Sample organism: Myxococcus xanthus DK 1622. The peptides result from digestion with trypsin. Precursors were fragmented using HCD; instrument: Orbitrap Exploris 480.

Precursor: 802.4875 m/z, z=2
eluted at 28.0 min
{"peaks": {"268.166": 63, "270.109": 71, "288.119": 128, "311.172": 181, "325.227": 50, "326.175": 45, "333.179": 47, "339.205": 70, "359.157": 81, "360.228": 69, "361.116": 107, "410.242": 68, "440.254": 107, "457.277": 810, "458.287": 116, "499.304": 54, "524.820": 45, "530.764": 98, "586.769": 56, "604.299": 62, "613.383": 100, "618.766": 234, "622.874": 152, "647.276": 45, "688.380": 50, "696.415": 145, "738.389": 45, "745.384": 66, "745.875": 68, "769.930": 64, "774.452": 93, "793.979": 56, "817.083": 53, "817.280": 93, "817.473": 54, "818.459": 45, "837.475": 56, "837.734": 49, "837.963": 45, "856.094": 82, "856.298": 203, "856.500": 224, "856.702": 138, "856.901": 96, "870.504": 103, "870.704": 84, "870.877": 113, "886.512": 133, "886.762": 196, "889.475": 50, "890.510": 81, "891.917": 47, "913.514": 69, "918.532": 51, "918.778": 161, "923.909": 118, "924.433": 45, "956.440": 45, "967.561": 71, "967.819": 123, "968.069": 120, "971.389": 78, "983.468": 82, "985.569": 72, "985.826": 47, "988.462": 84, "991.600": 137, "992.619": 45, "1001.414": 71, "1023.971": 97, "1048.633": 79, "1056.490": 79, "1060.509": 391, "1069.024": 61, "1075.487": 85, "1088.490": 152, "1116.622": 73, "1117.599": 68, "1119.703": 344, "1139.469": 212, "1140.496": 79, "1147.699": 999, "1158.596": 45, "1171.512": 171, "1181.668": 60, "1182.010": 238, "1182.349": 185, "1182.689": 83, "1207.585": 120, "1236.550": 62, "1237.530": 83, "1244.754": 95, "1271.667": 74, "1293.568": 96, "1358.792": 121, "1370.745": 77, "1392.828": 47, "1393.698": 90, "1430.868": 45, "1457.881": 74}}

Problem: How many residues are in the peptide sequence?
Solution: Its length is 15 residues.

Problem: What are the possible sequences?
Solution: VIFPRPPLAGVPNVK
Probability correct: 0.99

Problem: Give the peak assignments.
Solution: b11 = 1147.699 | b4 = 457.277 | a11 = 1119.703 | int VPN = 311.172 | b12++ = 622.874 | y13++ = 696.415 | b9 = 991.600 | b13 = 1358.792 | y4-NH3 = 440.254 | b5 = 613.383 | b12 = 1244.754 | b10 = 1048.633 | b14 = 1457.881 | int PLAG = 339.205 | b3 = 360.228 | int VPNV = 410.242 | prec-NH3++ = 793.979 | b10++ = 524.820

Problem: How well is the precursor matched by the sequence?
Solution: The error is -0.3 ppm, given a calculated m/z of 802.4878.